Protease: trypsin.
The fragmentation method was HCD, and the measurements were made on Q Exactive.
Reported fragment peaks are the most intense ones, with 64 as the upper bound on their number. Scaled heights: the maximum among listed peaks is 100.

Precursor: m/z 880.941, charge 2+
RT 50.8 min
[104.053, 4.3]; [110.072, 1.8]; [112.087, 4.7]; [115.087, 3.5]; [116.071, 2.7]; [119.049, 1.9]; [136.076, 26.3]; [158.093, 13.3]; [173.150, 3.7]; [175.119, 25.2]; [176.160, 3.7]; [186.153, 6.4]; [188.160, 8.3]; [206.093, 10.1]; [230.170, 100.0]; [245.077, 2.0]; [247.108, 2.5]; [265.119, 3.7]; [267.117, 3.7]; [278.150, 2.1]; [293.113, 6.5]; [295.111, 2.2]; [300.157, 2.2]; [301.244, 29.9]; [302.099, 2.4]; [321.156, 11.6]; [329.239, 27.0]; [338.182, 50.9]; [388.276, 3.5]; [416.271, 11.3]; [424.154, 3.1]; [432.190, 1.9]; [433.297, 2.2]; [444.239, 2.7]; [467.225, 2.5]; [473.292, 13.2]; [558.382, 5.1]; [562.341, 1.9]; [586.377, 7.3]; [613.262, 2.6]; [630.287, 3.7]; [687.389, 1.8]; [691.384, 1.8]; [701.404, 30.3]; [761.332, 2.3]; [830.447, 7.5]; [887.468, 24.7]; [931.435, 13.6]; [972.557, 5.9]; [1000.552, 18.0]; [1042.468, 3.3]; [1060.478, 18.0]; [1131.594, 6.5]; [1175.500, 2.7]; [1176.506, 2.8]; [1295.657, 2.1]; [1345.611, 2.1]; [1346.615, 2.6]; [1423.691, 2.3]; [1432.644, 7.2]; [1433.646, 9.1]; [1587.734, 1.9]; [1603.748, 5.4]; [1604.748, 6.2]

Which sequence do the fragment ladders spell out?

Precursor neutral mass is 1759.867 Da (m/z 880.941, charge state 2+).

Beginning at water plus a proton (19.018), read the y ions from the C-terminus:
y1 175.119: +156.101 = R
y2 338.182: +163.063 = Y
y3 467.225: +129.043 = E
y4 630.287: +163.062 = Y
y5 761.332: +131.045 = M
y7 931.435: +170.103 = a gap that may be A + V, or G + L/I (this step gives no order)
y8 1060.478: +129.043 = E
y9 1175.500: +115.022 = D
y11 1345.611: +170.111 = a gap that may be A + V, or G + L/I (this step gives no order)
y12 1432.644: +87.033 = S
Mass difference, last y ion to MH+: 328.23 = V with the terminal +229.16

b ions read from the N-terminal end; the starting point is a proton (1.007):
b1 329.239: +328.232 = V with the terminal +229.16
b2 416.271: +87.032 = S
b3 473.292: +57.021 = G
b4 586.377: +113.085 = L/I
b5 701.404: +115.027 = D
b6 830.447: +129.043 = E
b7 887.468: +57.021 = G
b8 1000.552: +113.084 = L/I
b9 1131.594: +131.042 = M
b11 1423.691: +292.097 = a gap that may be E + Y (this step gives no order)
Taking water and the last b ion from MH+ leaves 319.17 = a gap that may be R + Y (this step gives no order)

Result: (tmt)-VSGLDEGLMYEYR, 1759.865 Da (calculated). The masses do not tell L from I, so that choice is not read from the ladders.

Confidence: secure
Peak annotations: {"y1": 175.119, "y2": 338.182, "y3": 467.225, "y4": 630.287, "y5": 761.332, "y7": 931.435, "y8": 1060.478, "y9": 1175.500, "y11": 1345.611, "y12": 1432.644, "b1": 329.239, "b2": 416.271, "b3": 473.292, "b4": 586.377, "b5": 701.404, "b6": 830.447, "b7": 887.468, "b8": 1000.552, "b9": 1131.594, "b11": 1423.691, "y1-NH3": 158.093, "y2-NH3": 321.156, "y4-NH3": 613.262, "y8-H2O": 1042.468, "a1": 301.244, "a2": 388.276, "a4": 558.382, "a8": 972.557, "DE internal": 245.077, "YE-CO internal": 265.119, "MY-CO internal": 267.117, "YE internal": 293.113, "MY internal": 295.111, "EGL internal": 300.157, "DEG internal": 302.099, "MYE internal": 424.154, "Imm-M": 104.053, "Imm-R-NH3": 112.087, "Imm-Y": 136.076, "whole tag": 230.170, "y9 isotope": 1176.506, "y11 isotope": 1346.615, "y12 isotope": 1433.646}